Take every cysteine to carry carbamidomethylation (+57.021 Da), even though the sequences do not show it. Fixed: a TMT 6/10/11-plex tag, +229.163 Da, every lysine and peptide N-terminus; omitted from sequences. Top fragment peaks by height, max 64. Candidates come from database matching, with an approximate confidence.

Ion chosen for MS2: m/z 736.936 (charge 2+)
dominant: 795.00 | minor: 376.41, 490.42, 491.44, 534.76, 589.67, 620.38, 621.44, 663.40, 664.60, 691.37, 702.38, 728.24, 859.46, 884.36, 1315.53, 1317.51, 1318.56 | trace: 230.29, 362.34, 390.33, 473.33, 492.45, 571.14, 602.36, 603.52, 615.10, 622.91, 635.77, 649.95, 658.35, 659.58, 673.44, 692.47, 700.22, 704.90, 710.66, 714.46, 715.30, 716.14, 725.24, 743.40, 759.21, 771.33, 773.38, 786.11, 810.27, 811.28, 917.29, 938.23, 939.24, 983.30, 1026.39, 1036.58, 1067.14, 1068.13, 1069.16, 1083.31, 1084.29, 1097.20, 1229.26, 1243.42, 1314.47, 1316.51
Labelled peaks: y1+ +K 376.41, y2+ +N 490.42, y4+ +LV 702.38, b1+ +C 390.33, b4+ +GPN 658.35, b5+ +I 771.33, b6+ +L 884.36, b7+ +V 983.30, y2-NH3+ 473.33, a5+ 743.40
Call: CGPNILVNK
Reliability: 0.99
Other possibilities: none
Formula: C59[13C]8H115N15[15N]2O17S | Calculated monoisotopic mass: 1471.8587 Da | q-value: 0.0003 | Protein match: Elongation factor-like GTPase 1 (EFL1, Q7Z2Z2) | Location: 831-839 | Order not fixed by the main ion series: G2-N4

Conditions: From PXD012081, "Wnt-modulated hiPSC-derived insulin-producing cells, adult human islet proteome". Origin (species): Homo sapiens. Sample conditions: run type: fraction series; material: hiPSC-derived pancreatic endocrine cells and adult pancreatic islets (mixed in TMT pool); extract: basic pH reversed-phase peptide fraction. The peptides come from proteins digested with trypsin. Fragmentation was carried out by CID, with Orbitrap Fusion as the instrument. MS2 resolution: low (0.5 m/z tolerance).